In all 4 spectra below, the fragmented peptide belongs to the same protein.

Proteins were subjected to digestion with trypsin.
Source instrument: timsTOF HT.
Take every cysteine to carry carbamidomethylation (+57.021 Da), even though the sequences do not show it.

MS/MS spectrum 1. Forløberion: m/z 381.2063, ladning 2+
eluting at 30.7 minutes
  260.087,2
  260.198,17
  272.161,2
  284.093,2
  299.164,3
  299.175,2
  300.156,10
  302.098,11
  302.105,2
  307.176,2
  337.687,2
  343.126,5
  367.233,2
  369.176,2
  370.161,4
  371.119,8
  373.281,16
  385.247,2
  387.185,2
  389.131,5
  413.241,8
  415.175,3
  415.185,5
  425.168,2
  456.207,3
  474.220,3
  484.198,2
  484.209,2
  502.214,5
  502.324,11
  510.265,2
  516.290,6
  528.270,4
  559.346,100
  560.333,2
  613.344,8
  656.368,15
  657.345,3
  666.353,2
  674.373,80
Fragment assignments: 260.09 -> b3+, 260.20 -> y2+, 300.16 -> int. GEI, 302.10 -> int. DGE, 337.69 -> y6++, 371.12 -> b4-H2O+, 373.28 -> y3+, 389.13 -> b4+, 413.24 -> int. GEIL, 415.19 -> int. DGEI, 474.22 -> a5+, 484.21 -> b5-H2O+, 502.21 -> b5+, 502.32 -> y4+, 559.35 -> y5+, 656.37 -> y6-H2O+, 657.35 -> y6-NH3+, 674.37 -> y6+
Top hit: SDGEILK 99%

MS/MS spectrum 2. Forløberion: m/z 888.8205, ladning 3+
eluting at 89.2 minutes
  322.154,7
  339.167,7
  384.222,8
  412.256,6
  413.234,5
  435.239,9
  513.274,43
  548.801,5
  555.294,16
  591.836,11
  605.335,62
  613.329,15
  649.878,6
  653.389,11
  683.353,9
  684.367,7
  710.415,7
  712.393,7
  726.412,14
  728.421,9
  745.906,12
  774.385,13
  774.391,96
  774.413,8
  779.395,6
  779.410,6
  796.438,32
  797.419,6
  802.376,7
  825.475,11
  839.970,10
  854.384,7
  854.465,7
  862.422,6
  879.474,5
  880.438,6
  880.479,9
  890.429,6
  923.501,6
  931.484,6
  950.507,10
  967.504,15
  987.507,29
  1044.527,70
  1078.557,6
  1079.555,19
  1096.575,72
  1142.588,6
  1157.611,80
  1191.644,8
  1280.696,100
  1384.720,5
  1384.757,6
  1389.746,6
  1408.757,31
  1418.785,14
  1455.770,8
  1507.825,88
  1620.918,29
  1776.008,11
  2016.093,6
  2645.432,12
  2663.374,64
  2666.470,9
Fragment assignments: 322.15 -> y2+, 339.17 -> b3-NH3+, 384.22 -> int. AIAQ, 412.26 -> int. IAQV, 435.24 -> y3+, 555.29 -> b5+, 683.35 -> b6+, 774.39 -> y6+, 779.41 -> b7-NH3+, 796.44 -> b7+, 879.47 -> b8-H2O+, 923.50 -> y8-CH4SO+, 950.51 -> b9-H2O+, 987.51 -> y8+, 1044.53 -> y9+, 1078.56 -> b11-H2O+, 1079.56 -> b11-NH3+, 1096.58 -> b11+, 1157.61 -> y10+, 1191.64 -> b12-H2O+, 1280.70 -> b13+, 1408.76 -> b14+, 1455.77 -> y13+, 1507.83 -> b15+, 1620.92 -> b16+
Top hit: QNIQAQLTAGAIAQVIGVNPNQIM[Oxidation]R 99%

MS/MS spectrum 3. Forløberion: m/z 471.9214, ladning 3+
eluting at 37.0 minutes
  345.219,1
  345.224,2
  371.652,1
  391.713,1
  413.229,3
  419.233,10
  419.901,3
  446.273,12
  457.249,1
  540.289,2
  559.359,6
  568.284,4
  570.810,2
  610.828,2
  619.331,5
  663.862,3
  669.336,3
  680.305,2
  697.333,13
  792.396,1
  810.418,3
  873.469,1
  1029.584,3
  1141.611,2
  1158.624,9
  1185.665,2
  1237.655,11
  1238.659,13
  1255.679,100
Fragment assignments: 345.22 -> y3+, 419.23 -> y11+++, 446.27 -> y4+, 559.36 -> y5+, 568.28 -> int. PERGQ, 570.81 -> y10-H2O++, 663.86 -> y12++, 697.33 -> int. PERGQE, 1029.58 -> y9+, 1158.62 -> y10+, 1238.66 -> y11-NH3+, 1255.68 -> y11+
Top hit: SAPERGQELTIGR 99%

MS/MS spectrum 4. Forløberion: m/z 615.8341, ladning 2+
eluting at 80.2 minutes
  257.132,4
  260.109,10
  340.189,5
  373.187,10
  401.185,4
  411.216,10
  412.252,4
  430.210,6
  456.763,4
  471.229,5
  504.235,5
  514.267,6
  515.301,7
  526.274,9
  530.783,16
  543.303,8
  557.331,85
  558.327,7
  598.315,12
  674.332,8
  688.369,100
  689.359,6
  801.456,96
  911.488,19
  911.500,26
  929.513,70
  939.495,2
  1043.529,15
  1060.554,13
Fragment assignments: 260.11 -> int. MQ, 340.19 -> int. PEI, 430.21 -> b4+, 471.23 -> int. LMPE, 504.24 -> int. MQLM, 515.30 -> a5+, 526.27 -> b5-NH3+, 530.78 -> y9++, 543.30 -> b5+, 557.33 -> y5+, 674.33 -> b6+, 688.37 -> y6+, 801.46 -> y7+, 911.50 -> y8-H2O+, 929.51 -> y8+, 1043.53 -> y9-NH3+, 1060.55 -> y9+
Top hit: GLMQLMPEIAK 99%

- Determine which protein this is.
  Internal (Core) protein (A0A6M4B765, Pseudomonas phage).

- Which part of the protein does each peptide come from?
  GLMQLMPEIAK (527-537), SDGEILK (677-683), QNIQAQLTAGAIAQVIGVNPNQIMR (710-734), SAPERGQELTIGR (801-813).

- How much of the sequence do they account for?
  The covered part amounts to 56 of 858 residues (7%).